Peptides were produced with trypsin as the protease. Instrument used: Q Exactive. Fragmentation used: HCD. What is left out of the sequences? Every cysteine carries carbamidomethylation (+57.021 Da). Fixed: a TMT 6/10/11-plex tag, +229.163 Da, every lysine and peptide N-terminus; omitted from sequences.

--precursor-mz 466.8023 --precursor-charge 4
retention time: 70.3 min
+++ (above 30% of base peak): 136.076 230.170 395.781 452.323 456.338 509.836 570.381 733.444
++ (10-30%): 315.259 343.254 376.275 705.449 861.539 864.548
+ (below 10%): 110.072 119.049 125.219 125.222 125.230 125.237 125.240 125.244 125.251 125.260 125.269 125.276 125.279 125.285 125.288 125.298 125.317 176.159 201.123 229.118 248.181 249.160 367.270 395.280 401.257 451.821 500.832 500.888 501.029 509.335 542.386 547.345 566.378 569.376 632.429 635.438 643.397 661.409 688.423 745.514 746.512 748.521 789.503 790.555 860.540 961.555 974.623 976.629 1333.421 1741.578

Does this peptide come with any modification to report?
The answer is no.

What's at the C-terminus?
K (lysine).

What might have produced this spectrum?
ILNYIDIGKK [firm]

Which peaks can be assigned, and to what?
mz,ion
376.275,y1
367.270,y2^2+
790.555,y3
395.781,y3^2+
452.323,y4^2+
509.836,y5^2+
566.378,y6^2+
343.254,b1
456.338,b2
570.381,b3
733.444,b4
961.555,b6
500.832,y5-18^2+
315.259,a1
542.386,a3
705.449,a4
201.123,internal ID-28
229.118,internal ID
643.397,internal DIGK
136.076,Imm-Y
230.170,whole tag

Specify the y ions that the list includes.
y1, y2, y3, y4, y5 and y6.